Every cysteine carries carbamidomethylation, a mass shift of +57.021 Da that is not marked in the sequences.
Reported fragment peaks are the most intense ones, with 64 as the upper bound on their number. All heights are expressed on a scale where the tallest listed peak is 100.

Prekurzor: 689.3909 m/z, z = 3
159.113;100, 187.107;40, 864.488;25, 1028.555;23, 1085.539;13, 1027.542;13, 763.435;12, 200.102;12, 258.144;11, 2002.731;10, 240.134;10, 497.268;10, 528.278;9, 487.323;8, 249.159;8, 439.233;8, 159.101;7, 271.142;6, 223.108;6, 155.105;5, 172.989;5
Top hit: SVASVAQAVLLYTFENILK (prob. 0.90)
Precursor mass error: +2.4 ppm | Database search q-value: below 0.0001 | From protein: valine--tRNA ligase (GLYMA_17G186800, A0A0R0FQB9) | Protein positions: 183-201 | Species: Glycine max | Observed mass: 2065.151 Da | Order not fixed by the main ion series: S1-V2, S4-L11, Y12-T13, F14-E15, N16-K19
Matched peaks:
a2: 159.113
b2: 187.107
int. AQ: 200.102
b3-H2O: 240.134
b3: 258.144
int. AQA: 271.142
y4: 487.323
b6-H2O: 497.268
y6: 763.435
y8: 1027.542

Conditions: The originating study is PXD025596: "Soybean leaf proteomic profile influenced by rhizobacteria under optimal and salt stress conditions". This sample is of Glycine max origin. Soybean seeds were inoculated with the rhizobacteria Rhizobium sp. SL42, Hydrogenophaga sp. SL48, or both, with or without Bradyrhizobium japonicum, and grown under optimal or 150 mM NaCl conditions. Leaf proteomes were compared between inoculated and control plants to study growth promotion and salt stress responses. Recorded for this sample: material: leaf; setting: growth chamber, vermiculite; time: 28 days after planting. Protein cleavage by trypsin. Instrument of acquisition: Q Exactive HF.